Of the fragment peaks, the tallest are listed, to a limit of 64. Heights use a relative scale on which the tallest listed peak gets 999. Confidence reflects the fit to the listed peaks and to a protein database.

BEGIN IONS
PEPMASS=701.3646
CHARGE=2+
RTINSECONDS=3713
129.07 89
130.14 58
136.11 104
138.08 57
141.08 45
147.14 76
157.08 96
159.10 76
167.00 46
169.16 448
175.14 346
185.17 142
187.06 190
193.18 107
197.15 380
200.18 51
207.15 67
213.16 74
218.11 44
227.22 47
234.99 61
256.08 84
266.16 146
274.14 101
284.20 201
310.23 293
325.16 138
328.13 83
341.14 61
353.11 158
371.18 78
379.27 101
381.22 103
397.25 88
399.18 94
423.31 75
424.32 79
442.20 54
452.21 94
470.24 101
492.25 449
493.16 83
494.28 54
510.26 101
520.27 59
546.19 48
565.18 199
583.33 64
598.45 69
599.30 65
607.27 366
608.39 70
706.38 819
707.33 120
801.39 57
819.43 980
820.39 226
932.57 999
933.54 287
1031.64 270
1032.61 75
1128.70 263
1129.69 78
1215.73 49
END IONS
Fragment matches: 175.14 = y1 +R | 492.25 = y4 +TTD | 607.27 = y5 +D | 706.38 = y6 +V | 819.43 = y7 +L | 932.57 = y8 +L | 1031.64 = y9 +V | 1128.70 = y10 +P | 1215.73 = y11 +S | 187.06 = b2 +AD | 274.14 = b3 +S | 371.18 = b4 +P | 470.24 = b5 +V | 583.33 = b6 +L | 157.08 = y1-H2O | 801.39 = y7-H2O | 169.16 = b2-H2O | 256.08 = b3-H2O | 353.11 = b4-H2O | 452.21 = b5-H2O | 159.10 = a2 | 442.20 = a5 | 565.18 = y10(2+) or b6-H2O | 493.16 = y4 iso1 | 707.33 = y6 iso1 | 820.39 = y7 iso1 | 933.54 = y8 iso1 | 1032.61 = y9 iso1 | 1129.69 = y10 iso1
Proposed sequence: ADSPVLLVDTTDR
P(correct): 99%
Chemical formula: C59H100N16O23 | Precursor mass error: -0.1 ppm | Explained intensity: 68% | Cleavages seen: 9 of 12 | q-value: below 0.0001 | Neutral mass: 1400.715 Da | Order taken from the database: A1-D2, T10-D12

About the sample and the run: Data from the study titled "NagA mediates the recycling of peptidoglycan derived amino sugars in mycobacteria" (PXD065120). The sample is from Mycolicibacterium smegmatis. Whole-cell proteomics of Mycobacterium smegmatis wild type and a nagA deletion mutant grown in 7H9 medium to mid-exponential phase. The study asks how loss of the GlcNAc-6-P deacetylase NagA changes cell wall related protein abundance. Protease used: trypsin. The peptides were measured on Orbitrap Fusion. Fragments were measured at unit resolution, so match them within 0.5 m/z.